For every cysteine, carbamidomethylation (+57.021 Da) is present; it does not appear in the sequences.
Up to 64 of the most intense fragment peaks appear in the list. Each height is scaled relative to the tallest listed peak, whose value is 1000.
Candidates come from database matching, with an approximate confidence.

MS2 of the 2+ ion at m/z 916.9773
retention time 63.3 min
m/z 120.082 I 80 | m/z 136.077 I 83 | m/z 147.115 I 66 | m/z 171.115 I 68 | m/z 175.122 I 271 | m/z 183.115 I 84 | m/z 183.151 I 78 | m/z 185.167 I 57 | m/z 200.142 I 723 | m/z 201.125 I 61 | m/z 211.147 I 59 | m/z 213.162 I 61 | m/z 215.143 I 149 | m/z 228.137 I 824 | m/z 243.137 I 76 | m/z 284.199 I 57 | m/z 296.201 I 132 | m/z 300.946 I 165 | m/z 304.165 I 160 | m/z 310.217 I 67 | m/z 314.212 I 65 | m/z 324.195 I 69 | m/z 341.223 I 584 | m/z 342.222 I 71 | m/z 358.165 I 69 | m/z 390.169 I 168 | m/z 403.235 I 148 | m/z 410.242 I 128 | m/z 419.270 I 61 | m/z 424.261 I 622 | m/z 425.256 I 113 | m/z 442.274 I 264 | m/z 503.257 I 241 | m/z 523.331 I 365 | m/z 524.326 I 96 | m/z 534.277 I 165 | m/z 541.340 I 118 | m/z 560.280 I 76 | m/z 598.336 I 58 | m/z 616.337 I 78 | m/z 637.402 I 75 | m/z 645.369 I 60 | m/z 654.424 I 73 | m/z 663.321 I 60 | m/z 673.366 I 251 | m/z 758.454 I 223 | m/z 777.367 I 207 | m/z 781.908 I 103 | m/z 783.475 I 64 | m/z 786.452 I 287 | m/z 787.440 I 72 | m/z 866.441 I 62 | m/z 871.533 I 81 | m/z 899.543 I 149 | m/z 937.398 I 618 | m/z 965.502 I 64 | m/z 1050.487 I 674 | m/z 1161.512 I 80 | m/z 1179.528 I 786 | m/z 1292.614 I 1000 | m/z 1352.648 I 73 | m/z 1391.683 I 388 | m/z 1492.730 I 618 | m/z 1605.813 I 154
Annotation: 175.122 is y1, 183.115 is TV-H2O internal, 185.167 is VL-CO internal, 200.142 is a2, 201.125 is TV internal, 213.162 is VL internal, 215.143 is LT internal, 228.137 is b2, 243.137 is LE internal, 296.201 is LTV-H2O internal, 304.165 is y2, 314.212 is LTV internal, 324.195 is b3-NH3, 341.223 is b3, 403.235 is y3, 424.261 is b4-H2O, 442.274 is b4, 523.331 is b5-H2O, 534.277 is y4, 541.340 is b5, 637.402 is b6-NH3, 654.424 is b6, 663.321 is y5, 777.367 is y6, 783.475 is b7, 937.398 is y7, 1050.487 is y8, 1161.512 is y9-H2O, 1179.528 is y9, 1292.614 is y10, 1391.683 is y11, 1492.730 is y12, 1605.813 is y13
Likeliest peptide: NLLTVLELCNEMVER
Reliability: very strong, 99%
PTMs: only the fixed ones
Chemical formula: C77H133N21O26S2
Precursor mass error: +12.5 ppm
Backbone bonds with an ion: 13 of 14
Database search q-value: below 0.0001
Protein: DNA polymerase III PolC-type (polC, A0AAW8RE42)
Location: 1341-1355
Taxon: Carnobacterium divergens
Stretches of unproven order: N1-L2

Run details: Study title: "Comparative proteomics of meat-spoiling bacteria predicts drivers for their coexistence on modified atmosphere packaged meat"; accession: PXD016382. Proteins were cut into peptides with trypsin. MS2 spectra: HCD, acquired on Q Exactive HF-X.